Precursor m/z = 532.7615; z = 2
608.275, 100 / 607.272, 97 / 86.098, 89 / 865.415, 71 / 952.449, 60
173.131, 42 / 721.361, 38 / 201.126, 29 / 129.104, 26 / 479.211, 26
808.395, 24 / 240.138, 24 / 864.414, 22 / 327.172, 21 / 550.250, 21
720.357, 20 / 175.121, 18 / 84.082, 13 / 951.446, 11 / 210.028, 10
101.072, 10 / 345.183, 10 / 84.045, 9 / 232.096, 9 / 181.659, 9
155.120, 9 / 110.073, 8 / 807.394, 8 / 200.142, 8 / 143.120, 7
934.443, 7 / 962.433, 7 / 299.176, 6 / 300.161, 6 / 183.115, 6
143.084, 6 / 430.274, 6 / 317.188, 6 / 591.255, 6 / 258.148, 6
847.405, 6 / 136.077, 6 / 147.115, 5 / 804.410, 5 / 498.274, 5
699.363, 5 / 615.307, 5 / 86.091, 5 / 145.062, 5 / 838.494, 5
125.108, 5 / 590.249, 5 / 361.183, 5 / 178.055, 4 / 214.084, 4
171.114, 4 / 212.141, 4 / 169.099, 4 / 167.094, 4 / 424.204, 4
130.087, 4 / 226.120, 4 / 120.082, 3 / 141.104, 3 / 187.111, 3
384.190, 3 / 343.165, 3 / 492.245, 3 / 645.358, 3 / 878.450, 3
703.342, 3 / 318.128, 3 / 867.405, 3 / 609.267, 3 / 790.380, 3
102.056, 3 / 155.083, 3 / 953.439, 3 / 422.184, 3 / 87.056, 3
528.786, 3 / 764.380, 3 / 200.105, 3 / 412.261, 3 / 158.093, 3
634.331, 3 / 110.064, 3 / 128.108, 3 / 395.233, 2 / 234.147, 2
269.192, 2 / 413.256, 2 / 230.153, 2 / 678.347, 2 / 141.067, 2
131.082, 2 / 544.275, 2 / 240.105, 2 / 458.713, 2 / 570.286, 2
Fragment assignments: y1 +R at 175.121, y3 +SC(cam) at 422.184, y4 +G at 479.211, y5 +A at 550.250, y6 +G at 607.272, y7 +L at 720.357, y8 +S at 807.394, y9 +G at 864.414, y10 +S at 951.446, b2 +LS at 201.126, b3 +G at 258.148, b4 +S at 345.183, y1-NH3 at 158.093, y2-NH3 at 318.128, y6-NH3 at 590.249, b2-H2O at 183.115, b3-H2O at 240.138, b4-H2O at 327.172, a2 at 173.131, a3 at 230.153, a4 at 317.188, int. LG-CO at 143.120, int. SG at 145.062, int. LG at 171.114, int. SGS-H2O at 214.084, int. SGS at 232.096, int. LGAG at 299.176, immonium L/I at 86.098
Candidate: LSGSLGAGSC(cam)R
Reliability: secure
Could also be: none
Chemical formula: C41H73N15O16S | Precursor error: +0.4 ppm | Share of listed intensity explained: 45% | Backbone bonds with an ion: 9 of 10 | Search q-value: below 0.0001 | Source protein: Keratin, type I cytoskeletal 17 (Krt17, Q9QWL7) | Protein positions: 31-41 | Taxon: Mus musculus | Observed mass: 1063.508 Da

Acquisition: The analysed material came from Mus musculus. Sample conditions: material: keratinocytes; genotype: Cre-inducible TurboID-MAP3K1 transgenic. Peptides were generated by digestion with trypsin. Fragment spectra were generated by HCD and measured on Orbitrap Eclipse.